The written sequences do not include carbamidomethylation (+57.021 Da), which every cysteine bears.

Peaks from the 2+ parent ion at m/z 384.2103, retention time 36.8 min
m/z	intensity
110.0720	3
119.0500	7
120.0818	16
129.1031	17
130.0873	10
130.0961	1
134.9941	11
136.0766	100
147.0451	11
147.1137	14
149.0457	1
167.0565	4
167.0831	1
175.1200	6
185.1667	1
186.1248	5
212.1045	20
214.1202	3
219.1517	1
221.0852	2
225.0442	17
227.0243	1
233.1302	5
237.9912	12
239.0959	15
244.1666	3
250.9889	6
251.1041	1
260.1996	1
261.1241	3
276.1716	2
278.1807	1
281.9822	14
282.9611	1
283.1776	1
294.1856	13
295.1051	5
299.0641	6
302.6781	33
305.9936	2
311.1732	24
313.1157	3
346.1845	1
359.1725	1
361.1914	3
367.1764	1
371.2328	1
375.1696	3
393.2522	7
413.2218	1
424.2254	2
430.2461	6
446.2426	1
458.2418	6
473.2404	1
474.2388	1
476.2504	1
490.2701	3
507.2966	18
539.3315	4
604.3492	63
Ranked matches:
#1 YPNVFK: 0.95
Chemical formula: C38H54N8O9; Matched intensity: 70%; Cleavages seen: 5 of 5; Source protein: S-adenosylhomocysteine hydrolase-like protein 1 (AHCYL1, O43865); Protein's organism: Homo sapiens
Peak annotations:
120.0818 Imm-F
129.1031 y1-H2O
130.0873 y1-NH3
136.0766 Imm-Y
147.1137 y1
186.1248 int NV-CO
212.1045 int PN
214.1202 int NV
233.1302 a2
261.1241 b2
276.1716 y2-H2O
294.1856 y2
302.6781 y5++
311.1732 int PNV
361.1914 int NVF
375.1696 b3
393.2522 y3
446.2426 a4
458.2418 int PNVF
474.2388 b4
490.2701 y4-NH3
507.2966 y4
604.3492 y5

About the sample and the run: The sample originates from Homo sapiens. Digestion: trypsin. Fragmentation | HCD.